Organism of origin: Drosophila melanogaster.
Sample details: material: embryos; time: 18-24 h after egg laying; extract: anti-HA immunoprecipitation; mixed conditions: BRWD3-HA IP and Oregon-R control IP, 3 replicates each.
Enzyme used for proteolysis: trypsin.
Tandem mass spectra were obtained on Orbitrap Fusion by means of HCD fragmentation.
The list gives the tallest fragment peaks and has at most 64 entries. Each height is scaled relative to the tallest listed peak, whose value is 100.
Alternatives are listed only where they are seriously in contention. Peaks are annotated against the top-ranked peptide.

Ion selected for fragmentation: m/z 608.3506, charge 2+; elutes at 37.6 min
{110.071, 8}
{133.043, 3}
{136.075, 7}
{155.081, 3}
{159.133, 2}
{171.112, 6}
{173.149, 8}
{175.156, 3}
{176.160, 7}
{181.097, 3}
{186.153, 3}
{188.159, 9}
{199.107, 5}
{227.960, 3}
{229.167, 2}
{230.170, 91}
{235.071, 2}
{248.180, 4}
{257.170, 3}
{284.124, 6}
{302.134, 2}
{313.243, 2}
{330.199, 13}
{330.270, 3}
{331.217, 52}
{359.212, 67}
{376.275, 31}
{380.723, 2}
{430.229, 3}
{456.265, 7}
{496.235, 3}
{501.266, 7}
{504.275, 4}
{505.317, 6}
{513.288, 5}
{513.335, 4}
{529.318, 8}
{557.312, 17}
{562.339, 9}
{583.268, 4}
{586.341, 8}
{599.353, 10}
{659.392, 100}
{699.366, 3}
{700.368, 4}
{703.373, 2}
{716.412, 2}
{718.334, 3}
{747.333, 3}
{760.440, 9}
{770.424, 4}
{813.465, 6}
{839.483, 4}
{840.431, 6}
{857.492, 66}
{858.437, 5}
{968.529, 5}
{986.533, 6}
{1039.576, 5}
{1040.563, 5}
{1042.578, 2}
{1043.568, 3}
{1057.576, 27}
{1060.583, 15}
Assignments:
mz,ion
155.081,int(PG)
171.112,int(PT-CO)
181.097,int(PT-H2O)
199.107,int(PT)
230.170,tag ion
284.124,int(PGE)
330.199,y4++
331.217,a1
359.212,b1
376.275,y1
380.723,y5++
456.265,b2
505.317,y2
529.318,a3
557.312,b3
562.339,y3
659.392,y4
760.440,y5
839.483,y6-H2O
840.431,b6
857.492,y6
Rank 1: [TMT6plex]-EPTPGEK[TMT6plex]
Estimated confidence: 99%
Modifications: a TMT 6/10/11-plex tag on the N-terminus and a TMT 6/10/11-plex tag on K7; Formula: C48[13C]8H92N10[15N]2O17; Mass error: -3.8 ppm; Matched intensity: 70%; Precursor neutral mass: 1214.687 Da; Stretches of unproven order: none